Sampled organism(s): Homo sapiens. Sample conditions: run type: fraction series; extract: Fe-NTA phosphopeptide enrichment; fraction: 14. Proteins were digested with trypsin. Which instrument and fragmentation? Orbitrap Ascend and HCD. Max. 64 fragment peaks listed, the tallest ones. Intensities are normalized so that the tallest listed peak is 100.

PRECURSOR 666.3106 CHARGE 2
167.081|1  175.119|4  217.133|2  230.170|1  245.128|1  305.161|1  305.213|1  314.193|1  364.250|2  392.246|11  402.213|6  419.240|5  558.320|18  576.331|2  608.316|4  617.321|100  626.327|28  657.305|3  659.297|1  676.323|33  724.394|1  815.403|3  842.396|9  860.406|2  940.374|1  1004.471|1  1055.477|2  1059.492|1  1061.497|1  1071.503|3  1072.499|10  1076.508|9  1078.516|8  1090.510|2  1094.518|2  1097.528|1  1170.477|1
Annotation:
ion	m/z
y1	175.119
int. PF-CO	217.133
int. PF	245.128
y2-NH3	305.161
whole tag	305.213
a1	364.250
b1	392.246
y3-NH3	402.213
y3	419.240
b3-H3PO4	558.320
precursor-H3PO4++	617.321
precursor-H2O++	657.305
y5-NH3	659.297
y5	676.323
b5-H3PO4	815.403
y7-H3PO4	842.396
y7	940.374
Ranking:
1. (+304.21)-SPS(+79.97)PC(+57.02)PFR | 99%
Mods: a TMTpro tag on the N-terminus, phosphorylation on S3 and carbamidomethylation on C5
Chemical formula: C49[13C]7H88N13[15N]2O18PS
Calculated mass: 1330.6066 Da
Error: +0.1 ppm
Matched intensity: 71%
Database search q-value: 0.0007
Protein: Inositol-trisphosphate 3-kinase B (ITPKB, P27987)
Location: 174-181
Species: Homo sapiens
Residues whose order the peaks leave open: P2-S3, P4-C5, P6-F7